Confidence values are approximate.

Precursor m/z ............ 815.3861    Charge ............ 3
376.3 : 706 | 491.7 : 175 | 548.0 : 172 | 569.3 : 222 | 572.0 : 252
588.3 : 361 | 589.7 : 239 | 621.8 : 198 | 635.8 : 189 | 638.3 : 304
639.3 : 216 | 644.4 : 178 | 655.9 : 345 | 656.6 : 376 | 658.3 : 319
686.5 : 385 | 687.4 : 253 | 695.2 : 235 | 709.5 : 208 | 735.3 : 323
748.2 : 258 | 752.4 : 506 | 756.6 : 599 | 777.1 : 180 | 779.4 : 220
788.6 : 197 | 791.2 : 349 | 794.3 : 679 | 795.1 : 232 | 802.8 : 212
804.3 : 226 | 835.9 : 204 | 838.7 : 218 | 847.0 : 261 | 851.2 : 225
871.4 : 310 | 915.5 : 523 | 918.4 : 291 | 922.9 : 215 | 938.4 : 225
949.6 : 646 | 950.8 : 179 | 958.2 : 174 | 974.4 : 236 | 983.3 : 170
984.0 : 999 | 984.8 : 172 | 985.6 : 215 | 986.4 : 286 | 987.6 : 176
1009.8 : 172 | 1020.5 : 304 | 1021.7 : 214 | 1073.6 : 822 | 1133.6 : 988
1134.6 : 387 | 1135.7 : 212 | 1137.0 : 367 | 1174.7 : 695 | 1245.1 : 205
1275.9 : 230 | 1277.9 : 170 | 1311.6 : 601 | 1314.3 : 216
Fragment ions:
* 588.3 = b(4)
* 635.8 = b(10)++
* 656.6 = y(12)++
* 658.3 = y(18)+++
* 686.5 = b(11)++
* 735.3 = b(5)
* 752.4 = y(7)
* 756.6 = b(13)-H2O++
* 915.5 = y(8)
* 986.4 = y(9)
* 987.6 = y(9) M+1
* 1020.5 = b(8)
* 1021.7 = b(8) M+1
* 1073.6 = y(10)
* 1133.6 = b(9)
* 1134.6 = b(9) M+1
* 1311.6 = y(12)
ID: [+229.1629]-GDADFVDAIHTSAYGM[+15.9949]GTSQR
Match confidence: very high
Calculated monoisotopic mass: 2443.1277 Da; Mass error: +3.6 ppm; Share of listed intensity explained: 36%; Stretches of unproven order: G1-A3, V6-A8, G15-R21

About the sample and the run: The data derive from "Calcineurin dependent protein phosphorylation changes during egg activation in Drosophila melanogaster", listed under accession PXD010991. Material from Drosophila melanogaster was analysed. Experimental condition: material: mature oocytes and activated unfertilized eggs (mixed in TMT set); extract: global proteome (high-pH reversed-phase fractions combined); mixed conditions: control and calcineurin-perturbed germline, oocyte and activated egg. Protein digestion was performed with trypsin. Source instrument: Orbitrap Fusion. Fragments were measured at unit resolution, so match them within 0.5 m/z.